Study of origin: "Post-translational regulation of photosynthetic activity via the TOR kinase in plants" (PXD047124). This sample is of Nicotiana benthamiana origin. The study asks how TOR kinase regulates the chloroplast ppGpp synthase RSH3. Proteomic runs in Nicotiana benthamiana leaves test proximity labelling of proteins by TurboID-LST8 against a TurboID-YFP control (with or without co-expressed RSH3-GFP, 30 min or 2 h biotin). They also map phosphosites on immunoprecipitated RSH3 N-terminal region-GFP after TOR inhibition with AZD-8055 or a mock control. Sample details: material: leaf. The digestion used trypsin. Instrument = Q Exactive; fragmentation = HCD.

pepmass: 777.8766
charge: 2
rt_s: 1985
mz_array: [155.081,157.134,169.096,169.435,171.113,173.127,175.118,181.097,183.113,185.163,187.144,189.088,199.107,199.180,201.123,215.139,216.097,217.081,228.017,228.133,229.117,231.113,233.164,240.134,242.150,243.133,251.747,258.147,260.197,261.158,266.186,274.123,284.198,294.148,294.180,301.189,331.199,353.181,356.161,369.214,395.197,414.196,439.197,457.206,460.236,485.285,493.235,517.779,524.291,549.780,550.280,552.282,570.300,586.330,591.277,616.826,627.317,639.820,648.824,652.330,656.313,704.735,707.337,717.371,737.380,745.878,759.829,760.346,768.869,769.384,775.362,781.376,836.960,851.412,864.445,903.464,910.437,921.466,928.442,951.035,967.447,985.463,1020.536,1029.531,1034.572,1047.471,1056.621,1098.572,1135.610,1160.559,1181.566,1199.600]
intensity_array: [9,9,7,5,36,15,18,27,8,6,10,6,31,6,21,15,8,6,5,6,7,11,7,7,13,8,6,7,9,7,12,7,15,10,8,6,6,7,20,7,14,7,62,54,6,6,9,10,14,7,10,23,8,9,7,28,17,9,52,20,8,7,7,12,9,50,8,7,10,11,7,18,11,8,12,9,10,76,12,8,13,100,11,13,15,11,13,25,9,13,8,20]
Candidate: [Gln->pyro-Glu]-QFPTIGFEKETM[Oxidation]K (very high, 99%)
Chemical formula: C71H107N15O22S
Calculated monoisotopic mass: 1553.7436 Da
Error: -3.2 ppm
Matched intensity: 52%
Backbone bonds with an ion: 9 of 12
Observed mass: 1553.739 Da
Residues whose order the peaks leave open: Q1-F2, K9-E10, M12-K13
Explained peaks: a2 at 231.113; y2 at 294.148; y3-CH4SO at 331.199; b3 at 356.161; internal PTIG at 369.214; y3 at 395.197; b4-H2O at 439.197; b4 at 457.206; y8²⁺ at 493.235; y9-CH4SO²⁺ at 517.779; y9²⁺ at 549.780; y9²⁺ M+1 at 550.280; b5-H2O at 552.282; b5 at 570.300; y11-CH4SO²⁺ at 616.826; b6 at 627.317; y11-H2O²⁺ at 639.820; y11²⁺ at 648.824; y5 at 652.330; prec-CH4SO²⁺ at 745.878; prec-H2O²⁺ at 768.869; y6 at 781.376; y7-CH4SO at 864.445; y7-H2O at 910.437; y8-CH4SO at 921.466; y7 at 928.442; y8-H2O at 967.447; y8 at 985.463; b10 at 1160.559; y10 at 1199.600